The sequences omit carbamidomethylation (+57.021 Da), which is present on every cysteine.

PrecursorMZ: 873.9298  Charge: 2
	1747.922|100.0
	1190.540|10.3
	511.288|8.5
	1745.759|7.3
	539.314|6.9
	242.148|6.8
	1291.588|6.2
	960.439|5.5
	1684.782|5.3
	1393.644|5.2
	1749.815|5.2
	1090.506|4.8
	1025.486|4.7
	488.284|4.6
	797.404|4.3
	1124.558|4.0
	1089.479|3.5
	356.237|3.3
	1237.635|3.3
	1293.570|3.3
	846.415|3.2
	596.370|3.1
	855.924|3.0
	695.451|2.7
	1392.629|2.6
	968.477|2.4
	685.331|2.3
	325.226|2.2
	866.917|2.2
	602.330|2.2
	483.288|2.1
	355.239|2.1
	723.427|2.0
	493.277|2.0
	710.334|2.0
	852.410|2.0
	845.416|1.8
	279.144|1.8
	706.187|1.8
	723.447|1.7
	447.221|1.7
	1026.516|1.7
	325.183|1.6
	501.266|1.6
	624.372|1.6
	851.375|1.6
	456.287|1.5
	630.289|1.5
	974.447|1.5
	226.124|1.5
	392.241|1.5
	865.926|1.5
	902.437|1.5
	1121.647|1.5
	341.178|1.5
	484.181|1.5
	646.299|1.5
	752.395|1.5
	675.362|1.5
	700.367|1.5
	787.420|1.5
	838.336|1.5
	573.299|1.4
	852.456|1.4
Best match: LQITTTEDQDNPLMK 99%
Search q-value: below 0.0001
From protein: Superoxide dismutase (SAMN05444388_105342, A0A1M5PEC3)
Protein positions: 189-203
Organism: Flavobacterium johnsoniae
Precursor neutral mass: 1745.845 Da
Identified fragments:
488.284 → y4
602.330 → y5
845.416 → y7
960.439 → y8
1089.479 → y9
1190.540 → y10
1291.588 → y11
646.299 → y11++
1392.629 → y12
242.148 → b2
355.239 → b3
456.287 → b4
787.420 → b7
902.437 → b8
539.314 → b5-H2O
325.183 → internal NPL

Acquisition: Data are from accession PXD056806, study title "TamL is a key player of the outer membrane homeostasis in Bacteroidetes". Material from Flavobacterium johnsoniae was analysed. Conditions of this sample: medium: CYE medium. Proteins were digested with trypsin. The data come from timsTOF Pro.